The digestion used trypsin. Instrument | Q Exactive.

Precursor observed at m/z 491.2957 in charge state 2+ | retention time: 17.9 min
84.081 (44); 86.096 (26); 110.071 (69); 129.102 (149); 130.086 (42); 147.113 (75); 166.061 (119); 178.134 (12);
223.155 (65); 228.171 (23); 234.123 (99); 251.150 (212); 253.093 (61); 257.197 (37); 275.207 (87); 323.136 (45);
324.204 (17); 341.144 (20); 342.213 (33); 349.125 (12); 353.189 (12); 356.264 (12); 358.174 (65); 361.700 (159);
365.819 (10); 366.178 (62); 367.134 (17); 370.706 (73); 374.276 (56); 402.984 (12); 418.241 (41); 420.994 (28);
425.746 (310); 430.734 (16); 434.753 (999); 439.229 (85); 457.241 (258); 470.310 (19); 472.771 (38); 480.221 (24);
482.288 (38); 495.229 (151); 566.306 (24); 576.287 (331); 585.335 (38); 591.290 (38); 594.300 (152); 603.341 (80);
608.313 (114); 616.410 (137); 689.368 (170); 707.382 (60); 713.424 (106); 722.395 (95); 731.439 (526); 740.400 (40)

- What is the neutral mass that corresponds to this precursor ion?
  The expression (m/z − 1.00728) × 2 evaluates to 980.577 Da.

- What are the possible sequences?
  IHDNKVKK (0.99)

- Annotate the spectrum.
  {"y1 +K": 147.113, "y2 +K": 275.207, "y3 +V": 374.276, "y5 +NK": 616.410, "y6 +D": 731.439, "y7++ +H": 434.753, "b2 +IH": 251.150, "b3 +D": 366.178, "b4 +N": 480.221, "b5 +K": 608.313, "b6 +V": 707.382, "b7++ +K": 418.241, "y1-H2O": 129.102, "y1-NH3": 130.086, "y2-H2O": 257.197, "y3-H2O": 356.264, "y6-H2O": 713.424, "y7-H2O++": 425.746, "b5-NH3": 591.290, "b6-H2O": 689.368, "a2": 223.155, "prec-H2O++": 482.288, "int KV": 228.171, "int HD": 253.093, "int NKV": 342.213, "int DNK": 358.174, "int HDN": 367.134, "int DNKV": 457.241, "int NKVK": 470.310, "int HDNK": 495.229, "Imm-K-NH3": 84.081, "Imm-L/I": 86.096, "Imm-H": 110.071}

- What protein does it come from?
  Asporin (Aspn, Q99MQ4), residues 171 to 178.

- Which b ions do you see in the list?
  b2, b3, b4, b5, b6 and b7.

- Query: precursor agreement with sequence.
  The m/z should be 491.2956 in theory, so the error is +0.1 ppm.

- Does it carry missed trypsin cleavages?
  2 skipped, after K5 and K7.